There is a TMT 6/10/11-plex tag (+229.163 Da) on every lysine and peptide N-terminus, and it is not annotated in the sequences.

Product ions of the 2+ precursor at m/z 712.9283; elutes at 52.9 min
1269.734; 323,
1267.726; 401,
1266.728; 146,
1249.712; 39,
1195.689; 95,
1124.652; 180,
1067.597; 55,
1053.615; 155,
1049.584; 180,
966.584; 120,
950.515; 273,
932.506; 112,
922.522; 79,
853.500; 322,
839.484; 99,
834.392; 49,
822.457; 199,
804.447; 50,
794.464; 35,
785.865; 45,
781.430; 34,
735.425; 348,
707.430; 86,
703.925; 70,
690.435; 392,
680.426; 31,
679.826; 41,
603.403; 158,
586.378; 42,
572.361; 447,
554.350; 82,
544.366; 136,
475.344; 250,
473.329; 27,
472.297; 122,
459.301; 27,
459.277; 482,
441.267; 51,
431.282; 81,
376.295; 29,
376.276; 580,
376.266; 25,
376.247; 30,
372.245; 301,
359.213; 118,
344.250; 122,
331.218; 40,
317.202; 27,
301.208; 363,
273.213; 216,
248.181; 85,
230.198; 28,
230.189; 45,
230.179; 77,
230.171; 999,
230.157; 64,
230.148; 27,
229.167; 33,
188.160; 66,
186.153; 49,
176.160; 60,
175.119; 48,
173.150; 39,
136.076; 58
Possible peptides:
1. AASLYSQVK (prob. 99%)
PTMs: only the fixed ones | Chemical formula: C59[13C]8H111N13[15N]2O18 | Calculated mass: 1423.8441 Da | Precursor error: -1.4 ppm | Intensity explained: 74% | Measured neutral mass: 1423.842 Da | Order taken from the database: none
Explained peaks:
intact tag	230.17
y1	376.28
b3	459.28
b4	572.36
y4	690.44
b1	301.21
b5	735.43
y5	853.50
b2	372.25
b7	950.52
y2	475.34
a1	273.21
b6	822.46
b8	1049.58
y8	1124.65
y3	603.40
y7	1053.62
a4	544.37
a2	344.25
y6	966.58
b7-H2O	932.51
a5	707.43
b4-H2O	554.35
a3	431.28
a7	922.52
prec-H2O²⁺	703.93
imm Y	136.08
b3-H2O	441.27
b6-H2O	804.45
y3-NH3	586.38
a6	794.46

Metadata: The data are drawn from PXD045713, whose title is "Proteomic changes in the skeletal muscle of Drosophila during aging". Sample from Drosophila melanogaster. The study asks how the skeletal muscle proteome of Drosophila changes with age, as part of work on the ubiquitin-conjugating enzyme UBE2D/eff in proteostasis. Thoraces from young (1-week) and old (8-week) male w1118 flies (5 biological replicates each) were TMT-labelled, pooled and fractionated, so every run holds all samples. Conditions of this sample: run type: fraction series; strain: w1118; material: thorax (skeletal muscle), male; mixed conditions: age 1 week and 8 weeks; fraction: 3. Proteolysis: trypsin. Recorded with HCD fragmentation (instrument: Orbitrap Fusion).